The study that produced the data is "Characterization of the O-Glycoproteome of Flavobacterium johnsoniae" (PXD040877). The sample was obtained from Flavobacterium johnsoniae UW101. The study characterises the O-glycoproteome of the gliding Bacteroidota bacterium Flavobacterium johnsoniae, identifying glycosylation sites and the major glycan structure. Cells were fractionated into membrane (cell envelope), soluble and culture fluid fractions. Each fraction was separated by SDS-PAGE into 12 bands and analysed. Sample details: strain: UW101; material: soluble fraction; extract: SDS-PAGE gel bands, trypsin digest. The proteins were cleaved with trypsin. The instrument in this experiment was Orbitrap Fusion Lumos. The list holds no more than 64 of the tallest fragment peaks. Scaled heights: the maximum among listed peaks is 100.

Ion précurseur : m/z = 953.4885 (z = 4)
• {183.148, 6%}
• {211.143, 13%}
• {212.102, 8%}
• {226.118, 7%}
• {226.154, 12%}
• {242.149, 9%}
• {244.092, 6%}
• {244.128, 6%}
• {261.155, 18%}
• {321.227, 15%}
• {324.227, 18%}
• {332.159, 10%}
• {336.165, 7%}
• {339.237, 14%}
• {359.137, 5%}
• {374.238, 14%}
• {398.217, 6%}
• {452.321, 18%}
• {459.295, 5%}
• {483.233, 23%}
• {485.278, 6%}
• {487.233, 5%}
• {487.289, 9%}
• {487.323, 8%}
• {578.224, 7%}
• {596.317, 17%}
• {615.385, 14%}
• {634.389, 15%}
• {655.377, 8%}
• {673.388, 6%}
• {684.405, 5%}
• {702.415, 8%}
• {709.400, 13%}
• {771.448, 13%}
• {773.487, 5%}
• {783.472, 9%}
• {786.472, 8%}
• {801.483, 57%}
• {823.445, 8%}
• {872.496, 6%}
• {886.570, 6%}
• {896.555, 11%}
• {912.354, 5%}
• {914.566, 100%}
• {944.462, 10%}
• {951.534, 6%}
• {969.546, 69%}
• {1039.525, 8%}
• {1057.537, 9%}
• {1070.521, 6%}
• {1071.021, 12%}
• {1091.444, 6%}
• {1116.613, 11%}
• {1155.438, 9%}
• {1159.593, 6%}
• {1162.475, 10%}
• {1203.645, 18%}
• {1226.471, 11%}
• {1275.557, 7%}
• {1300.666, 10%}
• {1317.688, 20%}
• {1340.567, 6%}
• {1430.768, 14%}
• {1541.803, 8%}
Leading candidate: KPLLYSVIPNM[Oxidation]KDYM[Oxidation]NEALQLNSFPTHFILNK
ID confidence: 99%
Mods: oxidation on M11 and oxidation on M15 | Molecular formula: C175H272N42O49S2 | Precursor mass error: -7.2 ppm | Matched intensity: 84% | Protein match: Redoxin domain protein (Fjoh_4551, A5FB72) | Protein positions: 201-232 | Protein's organism: Flavobacterium johnsoniae | Observed mass: 3809.925 Da | Order not shown by the fragments: K1-P2, P9-A18, L19-Q20, N31-K32
Matched peaks:
183.148,int. PL-CO
211.143,int. PL
212.102,int. PN
226.154,b2
242.149,int. LQ
244.092,int. NE
244.128,y2-NH3
261.155,y2
321.227,b3-H2O
324.227,int. PLL
332.159,int. SFP
336.165,int. PTH
339.237,b3
359.137,int. PNM[Oxidation]
374.238,y3
398.217,int. HFI
452.321,b4
483.233,int. FPTH
485.278,y8++
487.233,int. PNM[Oxidation]K
487.289,int. PLLY
487.323,y4
596.317,int. PTHFI
615.385,b5
634.389,y5
673.388,int. PLLYSV
684.405,b6-H2O
702.415,b6
709.400,int. PTHFIL
771.448,y6
773.487,a7
783.472,b7-H2O
801.483,b7
872.496,y7
886.570,a8
896.555,b8-H2O
914.566,b8
951.534,y8-H2O
969.546,y8
1070.521,b18++
1071.021,b18++ iso1
1116.613,y9
1203.645,y10
1300.666,y11-NH3
1317.688,y11
1430.768,y12
1541.803,y13-NH3